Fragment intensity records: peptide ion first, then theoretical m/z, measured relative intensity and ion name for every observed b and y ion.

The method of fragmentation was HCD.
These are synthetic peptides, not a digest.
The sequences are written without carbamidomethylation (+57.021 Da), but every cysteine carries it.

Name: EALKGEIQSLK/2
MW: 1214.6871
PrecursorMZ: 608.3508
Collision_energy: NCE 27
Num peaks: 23
147.113 190 y(1)
201.087 270 b(2)
260.197 80 y(2)
314.171 120 b(3)
347.229 130 y(3)
435.240 10 b(8)²⁺
442.266 20 b(4)
451.769 290 y(8)²⁺
475.287 50 y(4)
478.756 40 b(9)²⁺
499.287 40 b(5)
508.311 400 y(9)²⁺
543.830 240 y(10)²⁺
588.372 110 y(5)
628.330 50 b(6)
717.414 60 y(6)
741.414 40 b(7)
774.436 999 y(7)
869.473 60 b(8)
902.531 400 y(8)
956.505 80 b(9)
1015.615 80 y(9)
1069.589 90 b(10)

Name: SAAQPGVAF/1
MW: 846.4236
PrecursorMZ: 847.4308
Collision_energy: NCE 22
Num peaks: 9
230.114 10 b(3)
358.172 60 b(4)
455.225 10 b(5)
490.266 999 y(5)
512.246 20 b(6)
611.315 340 b(7)
618.325 50 y(6)
682.352 230 b(8)
689.362 20 y(7)

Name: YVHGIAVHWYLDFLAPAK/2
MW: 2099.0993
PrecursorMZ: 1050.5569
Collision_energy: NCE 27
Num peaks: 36
147.113 50 y(1)
218.150 50 y(2)
315.203 999 y(3)
386.240 290 y(4)
400.198 240 b(3)
457.219 170 b(4)
499.324 50 y(5)
570.303 250 b(5)
641.341 230 b(6)
646.392 230 y(6)
727.864 130 b(12)²⁺
740.409 300 b(7)
761.419 40 y(7)
801.399 200 b(13)²⁺
850.962 50 y(15)²⁺
857.941 130 b(14)²⁺
874.503 80 y(8)
877.468 160 b(8)
893.459 200 b(15)²⁺
919.491 689 y(16)²⁺
969.025 60 y(17)²⁺
977.504 60 b(17)²⁺
1037.567 100 y(9)
1063.547 70 b(9)
1223.646 180 y(10)
1226.611 60 b(10)
1339.695 30 b(11)
1360.705 310 y(11)
1454.722 210 b(12)
1459.773 160 y(12)
1530.810 310 y(13)
1601.790 60 b(13)
1643.894 50 y(14)
1700.916 100 y(15)
1714.874 90 b(14)
1785.911 360 b(15)

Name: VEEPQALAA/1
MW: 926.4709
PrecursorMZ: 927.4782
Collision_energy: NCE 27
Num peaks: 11
229.118 80 b(2)
345.213 20 y(4)
358.161 100 b(3)
455.214 30 b(4)
473.272 10 y(5)
570.325 999 y(6)
583.272 140 b(5)
654.309 649 b(6)
699.367 80 y(7)
767.393 669 b(7)
838.430 390 b(8)

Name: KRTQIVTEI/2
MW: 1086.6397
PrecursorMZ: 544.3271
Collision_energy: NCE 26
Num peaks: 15
132.102 120 y(1)
261.145 130 y(2)
285.203 20 b(2)
314.200 20 b(5)²⁺
362.192 290 y(3)
363.735 100 b(6)²⁺
414.259 150 b(7)²⁺
461.261 100 y(4)
478.780 999 b(8)²⁺
514.310 40 b(4)
627.394 210 b(5)
726.462 759 b(6)
827.510 340 b(7)
956.552 280 b(8)
959.552 20 y(8)

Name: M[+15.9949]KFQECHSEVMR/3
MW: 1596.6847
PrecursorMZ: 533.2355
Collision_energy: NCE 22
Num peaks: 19
175.119 60 y(1)
276.138 220 b(2)
379.684 120 y(6)²⁺
405.228 40 y(3)
423.206 80 b(3)
459.700 569 y(7)²⁺
489.202 290 b(7)²⁺
524.221 230 y(8)²⁺
534.270 130 y(4)
551.265 60 b(4)
588.250 270 y(9)²⁺
597.239 90 b(9)²⁺
621.302 330 y(5)
661.784 999 y(10)²⁺
680.307 200 b(5)
712.294 100 b(11)²⁺
725.832 150 y(11)²⁺
758.361 60 y(6)
840.338 50 b(6)

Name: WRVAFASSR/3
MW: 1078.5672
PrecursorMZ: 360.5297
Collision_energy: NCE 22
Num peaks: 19
175.095 40 y(3)²⁺
175.119 60 y(1)
210.614 70 y(4)²⁺
221.632 20 b(3)²⁺
257.150 70 b(4)²⁺
262.151 140 y(2)
284.148 70 y(5)²⁺
330.684 40 b(5)²⁺
343.188 60 b(2)
349.183 999 y(3)
366.203 30 b(6)²⁺
420.220 829 y(4)
442.256 100 b(3)
447.251 230 y(8)²⁺
513.293 519 b(4)
567.289 180 y(5)
638.326 20 y(6)
660.362 320 b(5)
731.399 40 b(6)

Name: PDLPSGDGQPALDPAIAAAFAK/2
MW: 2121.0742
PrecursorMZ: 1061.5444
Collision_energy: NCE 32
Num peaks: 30
147.113 120 y(1)
213.087 559 b(2)
218.150 130 y(2)
326.171 340 b(3)
365.218 240 y(3)
423.224 70 b(4)
436.255 190 y(4)
507.293 180 y(5)
510.256 70 b(5)
567.277 40 b(6)
578.330 310 y(6)
682.304 230 b(7)
691.414 100 y(7)
739.326 30 b(8)
762.451 30 y(8)
859.504 899 y(9)
867.384 310 b(9)
898.963 230 y(19)²⁺
955.505 70 y(20)²⁺
974.531 250 y(10)
1035.474 90 b(11)
1087.615 110 y(11)
1148.558 60 b(12)
1158.652 80 y(12)
1255.704 999 y(13)
1263.585 160 b(13)
1431.675 50 b(15)
1440.785 130 y(15)
1555.812 40 y(16)
1796.918 40 y(19)

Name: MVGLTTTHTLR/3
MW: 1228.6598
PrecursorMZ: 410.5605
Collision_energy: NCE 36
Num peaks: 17
175.119 519 y(1)
231.116 160 b(2)
263.658 400 y(4)²⁺
288.138 70 b(3)
288.203 230 y(2)
314.182 230 y(5)²⁺
364.706 140 y(6)²⁺
389.251 659 y(3)
415.230 140 y(7)²⁺
471.772 30 y(8)²⁺
500.283 50 y(9)²⁺
526.310 849 y(4)
627.357 949 y(5)
728.405 899 y(6)
829.453 999 y(7)
942.537 40 y(8)
999.558 120 y(9)

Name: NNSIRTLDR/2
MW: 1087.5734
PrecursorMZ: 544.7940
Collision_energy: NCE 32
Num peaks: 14
175.119 999 y(1)
229.093 110 b(2)
290.146 30 y(2)
316.125 40 b(3)
330.693 20 y(5)²⁺
387.235 20 y(6)²⁺
403.230 30 y(3)
430.751 30 y(7)²⁺
487.773 20 y(8)²⁺
504.278 110 y(4)
585.310 30 b(5)
686.358 30 b(6)
799.442 40 b(7)
914.469 959 b(8)